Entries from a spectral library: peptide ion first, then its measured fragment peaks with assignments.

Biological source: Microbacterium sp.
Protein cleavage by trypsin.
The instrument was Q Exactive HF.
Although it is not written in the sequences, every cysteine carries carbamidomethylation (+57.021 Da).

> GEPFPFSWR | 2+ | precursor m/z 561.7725
84.045;316 (imm. E-18), 85.744;253
86.097;2415, 102.056;459 (imm. E)
115.087;415, 120.081;1451 (imm. F)
136.076;262, 141.066;1517
159.077;2434 (a2), 169.099;279
175.119;1157 (y1), 187.072;1020 (b2)
217.134;7622 (internal-PF-28), 245.128;2474 (internal-PF)
284.126;310 (b3), 595.299;836 (y4)
692.351;10000 (y5), 839.416;457 (y6)
936.475;2145 (y7)
Assignment confidence: almost certain

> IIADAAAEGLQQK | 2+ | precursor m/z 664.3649
101.072;105 (imm. Q), 129.103;299 (y1-18)
141.066;107, 143.082;128 (internal-AA)
147.113;317 (y1), 157.134;279 (internal-IA-28)
159.077;121 (internal-AD-28), 185.128;338 (internal-IA)
187.071;391 (internal-AD), 199.180;10000 (a2)
227.175;3687 (b2), 253.191;113
256.163;212, 257.125;113 (internal-QQ)
257.161;266 (y2-18), 258.108;981 (internal-ADA)
258.144;393 (y2-17), 275.170;431 (y2)
298.212;367 (b3), 299.172;212 (internal-GLQ)
300.155;707 (internal-IAD), 329.145;720 (internal-ADAA)
343.198;351, 368.195;119
371.192;949 (internal-IADA), 385.219;578 (y3-18)
386.204;818 (y3-17), 400.181;276
403.230;431 (y3), 413.238;418 (b4)
414.236;244, 424.221;102
442.228;577, 484.276;120 (b5)
513.266;304, 516.315;352 (y4)
529.220;116, 573.335;1761 (y5)
684.369;127 (y6-18), 699.333;309
702.377;1050 (y6), 773.414;1671 (y7)
827.394;210, 844.450;1729 (y8)
915.491;1226 (y9), 1030.519;1259 (y10)
1083.540;106 (y11-18), 1101.553;4419 (y11)
1214.648;274 (y12)
Assignment confidence: almost certain

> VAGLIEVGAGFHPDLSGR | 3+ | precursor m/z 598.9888
129.103;3616, 136.076;1505
143.118;10000 (a2), 157.134;1349
171.113;7300 (b2), 175.119;4143 (y1)
193.475;1179, 197.129;1305
199.110;1208, 199.181;1436
201.124;2076 (internal-LS), 211.108;1172
212.762;1133, 215.140;1214 (internal-IE-28)
228.136;7856 (b3), 242.150;1906 (internal-AGL)
243.134;3704 (internal-IE), 313.225;1233 (a4)
327.170;1116, 341.218;1119 (b4)
369.123;1295, 432.257;1450 (y4)
468.245;1265, 644.340;6782 (y6)
781.402;1580 (y7), 985.491;1516 (y9)
1113.546;1647 (y11), 1114.572;1221
Assignment confidence: almost certain

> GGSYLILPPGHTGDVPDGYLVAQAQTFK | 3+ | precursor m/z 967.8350
199.180;2734 (internal-LI-28), 200.103;1022 (internal-AQ)
202.081;1360 (b3), 211.144;1136 (internal-LP)
213.159;1013 (internal-LV), 223.107;1263
227.176;2568 (internal-LI), 228.134;962
249.159;994, 270.144;2578
277.154;3679 (y2-17), 284.159;1324
294.181;2910 (y2), 315.166;2095
319.140;3340, 337.151;3701 (a4)
346.177;3848, 347.135;4421 (b4-18)
365.145;3284 (b4), 389.193;941 (internal-PPGH)
395.229;3582 (y3), 403.197;1073
415.196;3054, 432.225;1284
433.210;3469, 450.234;6992 (a5)
460.219;6733 (b5-18), 478.228;10000 (b5)
545.313;1112, 546.295;4373
563.319;4109 (a6), 573.300;6167 (b6-18)
591.313;7549 (b6), 594.326;4844 (y5)
662.289;6006, 676.400;1311 (a7)
686.385;2634 (b7-18), 704.397;1234 (b7)
705.385;934, 722.383;2976 (y6)
761.353;5957, 793.420;6602 (y7)
816.425;1326, 874.445;1309
892.487;4980 (y8), 973.437;3896
1005.570;3301 (y9), 1025.530;2378
1032.492;1199, 1100.060;5645
1193.518;1159, 1225.653;3081 (y11)
1226.662;3518 (y11 M+1), 1244.613;1103
1306.591;2224, 1307.636;3635
1308.614;1119, 1406.677;2866
1408.744;979, 1437.744;5151 (y13)
1438.738;5576 (y13 M+1), 1465.734;996
1536.804;1313 (y14), 1537.800;3105
Assignment confidence: almost certain